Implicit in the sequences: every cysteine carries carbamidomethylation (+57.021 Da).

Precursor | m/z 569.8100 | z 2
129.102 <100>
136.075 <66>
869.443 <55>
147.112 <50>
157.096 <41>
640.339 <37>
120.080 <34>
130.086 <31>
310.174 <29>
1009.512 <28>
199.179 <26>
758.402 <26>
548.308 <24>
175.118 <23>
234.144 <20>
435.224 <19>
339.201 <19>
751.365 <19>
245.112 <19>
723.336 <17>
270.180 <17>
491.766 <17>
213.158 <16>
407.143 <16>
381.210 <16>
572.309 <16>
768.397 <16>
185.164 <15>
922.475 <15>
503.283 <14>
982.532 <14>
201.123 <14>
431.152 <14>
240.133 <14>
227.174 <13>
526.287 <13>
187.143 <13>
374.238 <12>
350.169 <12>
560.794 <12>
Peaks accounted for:
mz,ion
147.112,y1+
374.238,y3+
503.283,y4+
640.339,y5+
768.397,y6+
869.443,y7+
435.224,y7++
982.532,y8+
491.766,y8++
157.096,b1+
270.180,b2+
130.086,y1-NH3+
751.365,y6-NH3+
129.102,a1+
Top hit: [Carbamyl]-LLTQHENIK (confidence 99%)
Calculated mass: 1137.6142 Da; Measured neutral mass: 1137.605 Da; Residues the ladder does not order: N7-I8

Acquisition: The sample was sourced from Homo sapiens. Experimental condition: run type: fraction series; strain: HEK293; material: cells; dose: 1 mg peptide; fraction: 03. Protease for the digest: trypsin. Fragmentation type: HCD.